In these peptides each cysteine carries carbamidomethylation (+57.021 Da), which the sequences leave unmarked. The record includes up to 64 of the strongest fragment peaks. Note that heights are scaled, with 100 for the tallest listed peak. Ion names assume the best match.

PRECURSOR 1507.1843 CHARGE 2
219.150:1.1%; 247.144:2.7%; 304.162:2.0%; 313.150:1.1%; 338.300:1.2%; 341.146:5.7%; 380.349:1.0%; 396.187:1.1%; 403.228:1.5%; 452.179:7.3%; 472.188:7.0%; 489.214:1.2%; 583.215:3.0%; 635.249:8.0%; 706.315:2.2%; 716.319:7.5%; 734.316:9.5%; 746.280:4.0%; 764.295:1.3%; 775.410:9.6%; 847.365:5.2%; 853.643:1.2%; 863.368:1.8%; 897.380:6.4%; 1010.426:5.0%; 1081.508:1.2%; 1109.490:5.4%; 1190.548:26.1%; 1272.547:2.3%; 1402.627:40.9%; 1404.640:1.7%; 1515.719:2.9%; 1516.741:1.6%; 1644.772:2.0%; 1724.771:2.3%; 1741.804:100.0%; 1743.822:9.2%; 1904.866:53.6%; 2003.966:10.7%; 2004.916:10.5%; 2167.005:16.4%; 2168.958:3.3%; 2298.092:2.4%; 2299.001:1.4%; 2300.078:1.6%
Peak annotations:
- y2 +ER, 304.162
- y3 +V, 403.228
- y6 +MQL, 775.410
- y11, 1190.548
- y13 +PD, 1402.627
- y14 +L, 1515.719
- y15 +E, 1644.772
- y16 +P, 1741.804
- y17 +Y, 1904.866
- y18 +V, 2003.966
- y19 +Y, 2167.005
- b2 +FV, 247.144
- b7, 716.319
- b8 +M, 847.365
- b9 +Y, 1010.426
- b10 +V, 1109.490
- b11 +Y, 1272.547
- y16-NH3, 1724.771
- a2, 219.150
- a10, 1081.508
- int. PDGA, 341.146
- int. PDGAM, 472.188
- int. PDGAMY, 635.249
Candidates: {"FVEPDGAMYVYPELPDGGGEDMQLVER": 0.99}
Formula: C133H197N31O45S2
Theoretical neutral mass: 3012.3521 Da
Share of listed intensity explained: 81%
Measured neutral mass: 3012.354 Da
Order not shown by the fragments: F1-V2, E3-A7, P15-D16, G17-D21, M22-L24, E26-R27

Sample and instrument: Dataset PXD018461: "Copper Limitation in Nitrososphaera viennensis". This sample is of Nitrososphaera viennensis EN76 origin. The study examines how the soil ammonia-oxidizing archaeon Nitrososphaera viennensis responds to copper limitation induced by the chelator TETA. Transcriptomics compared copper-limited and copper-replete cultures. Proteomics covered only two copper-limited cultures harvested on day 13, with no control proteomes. The peptides result from digestion with trypsin. Which instrument? Q Exactive Plus. Charge deconvolution was applied to those fragments whose charge was readable.